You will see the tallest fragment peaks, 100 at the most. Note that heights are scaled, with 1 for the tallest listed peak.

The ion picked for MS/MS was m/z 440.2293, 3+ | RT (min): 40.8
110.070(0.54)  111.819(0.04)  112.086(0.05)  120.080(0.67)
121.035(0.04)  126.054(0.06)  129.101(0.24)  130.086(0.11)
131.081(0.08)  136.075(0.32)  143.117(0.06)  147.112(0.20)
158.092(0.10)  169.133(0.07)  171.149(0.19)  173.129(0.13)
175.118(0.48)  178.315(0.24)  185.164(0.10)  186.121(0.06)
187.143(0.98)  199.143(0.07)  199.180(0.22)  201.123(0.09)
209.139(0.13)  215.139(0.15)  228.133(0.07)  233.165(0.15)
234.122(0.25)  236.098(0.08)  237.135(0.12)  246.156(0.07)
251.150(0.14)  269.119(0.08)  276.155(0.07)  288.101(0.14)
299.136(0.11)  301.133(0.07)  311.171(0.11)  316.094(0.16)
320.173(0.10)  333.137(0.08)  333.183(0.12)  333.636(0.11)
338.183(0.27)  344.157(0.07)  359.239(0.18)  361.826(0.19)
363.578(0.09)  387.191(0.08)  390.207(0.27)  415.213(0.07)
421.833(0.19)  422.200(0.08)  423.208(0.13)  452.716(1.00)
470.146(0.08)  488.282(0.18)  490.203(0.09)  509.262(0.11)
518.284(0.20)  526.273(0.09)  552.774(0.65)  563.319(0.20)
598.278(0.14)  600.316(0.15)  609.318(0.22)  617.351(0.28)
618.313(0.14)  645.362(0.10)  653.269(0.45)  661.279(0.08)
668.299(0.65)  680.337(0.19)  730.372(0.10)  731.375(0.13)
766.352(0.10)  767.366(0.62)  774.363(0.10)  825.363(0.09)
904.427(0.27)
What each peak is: [(175.118, "y1 +R"), (390.207, "y3 +SQ"), (668.299, "y5 +YD"), (767.366, "y6 +V"), (904.427, "y7 +H"), (452.716, "y7(2+)"), (509.262, "y8(2+) +I"), (552.774, "y9(2+) +S"), (609.318, "y10(2+) +L"), (215.139, "b2 +TL"), (158.092, "y1-NH3"), (600.316, "y10-H2O(2+)"), (187.143, "a2"), (173.129, "internal-LS-CO"), (201.123, "internal-LS"), (209.139, "internal-HV-CO"), (237.135, "internal-HV"), (251.150, "internal-IH"), (320.173, "internal-SIH-H2O"), (338.183, "internal-SIH"), (110.070, "immonium H"), (112.086, "immonium R-NH3"), (136.075, "immonium Y")]
Sequence: TLSIHVYDSQR
Conf.: 99%
Elemental formula: C57H91N17O19
Explained intensity: 49%
Measured neutral mass: 1317.666 Da

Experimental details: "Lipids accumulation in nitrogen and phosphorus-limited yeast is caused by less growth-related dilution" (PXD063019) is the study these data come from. Organisms in this study: Yarrowia lipolytica and Rhodotorula toruloides. Sample details: strain: IFO0880; material: cells; method: label-free data-dependent acquisition, Orbitrap Fusion Lumos. Peptides were produced with trypsin as the protease. Method used for fragmentation: HCD.